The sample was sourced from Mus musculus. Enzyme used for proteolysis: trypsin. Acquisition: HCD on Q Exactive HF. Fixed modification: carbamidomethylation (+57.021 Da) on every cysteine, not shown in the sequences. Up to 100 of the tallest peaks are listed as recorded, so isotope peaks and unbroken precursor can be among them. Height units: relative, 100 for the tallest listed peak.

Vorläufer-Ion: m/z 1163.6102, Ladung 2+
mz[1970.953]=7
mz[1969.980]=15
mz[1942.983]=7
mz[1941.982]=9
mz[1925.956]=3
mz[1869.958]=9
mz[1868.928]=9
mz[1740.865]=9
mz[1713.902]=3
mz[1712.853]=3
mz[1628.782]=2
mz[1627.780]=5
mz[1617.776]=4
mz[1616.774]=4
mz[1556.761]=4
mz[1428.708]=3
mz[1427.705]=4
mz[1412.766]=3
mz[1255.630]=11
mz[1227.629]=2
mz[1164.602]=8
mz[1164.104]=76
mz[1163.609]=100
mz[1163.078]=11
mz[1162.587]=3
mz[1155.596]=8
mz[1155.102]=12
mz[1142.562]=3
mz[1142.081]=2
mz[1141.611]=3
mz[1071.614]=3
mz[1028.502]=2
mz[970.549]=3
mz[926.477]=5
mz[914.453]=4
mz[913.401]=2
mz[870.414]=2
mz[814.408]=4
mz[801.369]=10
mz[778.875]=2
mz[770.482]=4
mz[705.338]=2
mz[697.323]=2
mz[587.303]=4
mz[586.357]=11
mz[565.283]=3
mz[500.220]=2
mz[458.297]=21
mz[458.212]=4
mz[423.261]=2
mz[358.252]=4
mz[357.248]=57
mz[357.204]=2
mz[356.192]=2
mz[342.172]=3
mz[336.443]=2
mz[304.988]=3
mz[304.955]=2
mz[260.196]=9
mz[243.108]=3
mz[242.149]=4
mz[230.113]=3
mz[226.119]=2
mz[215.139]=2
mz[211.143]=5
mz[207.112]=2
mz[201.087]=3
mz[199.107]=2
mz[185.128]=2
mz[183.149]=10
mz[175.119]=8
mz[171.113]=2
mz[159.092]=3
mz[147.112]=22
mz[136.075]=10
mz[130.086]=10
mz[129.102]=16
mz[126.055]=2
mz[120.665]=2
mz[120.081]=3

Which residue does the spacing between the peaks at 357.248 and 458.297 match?
The separation is 101.049, consistent with threonine (T) at residue mass 101.048.

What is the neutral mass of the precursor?
From (m/z − 1.00728) × 2 we get 2325.206 Da.

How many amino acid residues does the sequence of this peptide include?
21 residues.

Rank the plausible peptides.
ADRDITEINNLTAEAIQTPLK (0.99)

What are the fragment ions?
147.112 = y1, 260.196 = y2, 357.248 = y3, 458.297 = y4, 586.357 = y5, 770.482 = y7, 970.549 = y9, 1071.614 = y10, 1412.766 = y13, 801.369 = b7, 914.453 = b8, 1028.502 = b9, 1142.562 = b10, 1255.630 = b11, 1427.705 = b13, 1556.761 = b14, 778.875 = b14²⁺, 1627.780 = b15, 814.408 = b15²⁺, 1740.865 = b16, 1868.928 = b17, 1969.980 = b18, 129.102 = y1-H2O, 130.086 = y1-NH3, 1227.629 = a11, 1941.982 = a18, 1155.102 = precursor-NH3²⁺, 1163.609 = precursor²⁺, 171.113 = int. TP-CO, 183.149 = int. PL-CO, 185.128 = int. AI, 199.107 = int. TP, 201.087 = int. AE, 211.143 = int. PL, 215.139 = int. IT, 230.113 = int. QT, 242.149 = int. IQ, 358.252 = y3 M+1, 1155.596 = precursor-NH3²⁺ M+1, 1164.104 = precursor²⁺ M+1, 1164.602 = precursor²⁺ M+2, 1428.708 = b13 M+1, 1628.782 = b15 M+1, 1942.983 = a18 M+1